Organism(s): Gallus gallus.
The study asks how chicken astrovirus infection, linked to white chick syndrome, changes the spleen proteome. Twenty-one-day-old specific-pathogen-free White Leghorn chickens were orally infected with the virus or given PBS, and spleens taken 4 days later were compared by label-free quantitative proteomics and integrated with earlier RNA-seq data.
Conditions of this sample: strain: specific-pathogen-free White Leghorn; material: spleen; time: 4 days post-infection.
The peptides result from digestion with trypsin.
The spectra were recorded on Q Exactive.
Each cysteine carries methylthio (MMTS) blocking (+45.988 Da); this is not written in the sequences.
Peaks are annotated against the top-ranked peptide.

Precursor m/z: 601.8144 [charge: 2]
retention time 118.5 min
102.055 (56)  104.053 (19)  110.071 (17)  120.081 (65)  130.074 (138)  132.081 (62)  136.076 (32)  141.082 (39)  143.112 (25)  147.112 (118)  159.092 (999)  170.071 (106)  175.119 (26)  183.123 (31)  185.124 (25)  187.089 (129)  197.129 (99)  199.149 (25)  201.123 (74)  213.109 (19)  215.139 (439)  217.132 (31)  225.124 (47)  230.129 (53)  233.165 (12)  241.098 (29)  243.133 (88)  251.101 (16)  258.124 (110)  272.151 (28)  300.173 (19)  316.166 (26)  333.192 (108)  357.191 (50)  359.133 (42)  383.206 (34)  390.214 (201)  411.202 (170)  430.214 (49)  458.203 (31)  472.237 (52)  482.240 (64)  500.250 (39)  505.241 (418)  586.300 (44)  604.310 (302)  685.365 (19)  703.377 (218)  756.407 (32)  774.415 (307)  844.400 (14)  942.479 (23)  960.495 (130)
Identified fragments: {"a(1)+": 102.06, "y(1)+": 147.11, "imm. W": 159.09, "a(2)+": 215.14, "b(2)-H2O+": 225.12, "int WA-CO": 230.13, "b(2)+": 243.13, "int WA": 258.12, "int LW": 300.17, "y(2)-NH3+": 316.17, "y(2)+": 333.19, "int WAV": 357.19, "int N[Deamidated]GW": 359.13, "y(3)+": 390.21, "b(3)-H2O+": 411.20, "int VN[Deamidated]GW": 458.20, "y(8)-NH3++": 472.24, "b(4)-H2O+": 482.24, "b(4)+": 500.25, "y(4)+": 505.24, "y(5)+": 604.31, "y(6)+": 703.38, "y(7)+": 774.42, "y(8)+": 960.50}
Candidate: ELWAVVN[Deamidated]GWK
Probability: 0.99
Mods: deamidation on N7
Elemental formula: C58H83N13O15
Monoisotopic mass: 1201.6132 Da
Precursor mass error: +0.9 ppm
Bonds covered: 8 of 9
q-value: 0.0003
Observed mass: 1201.614 Da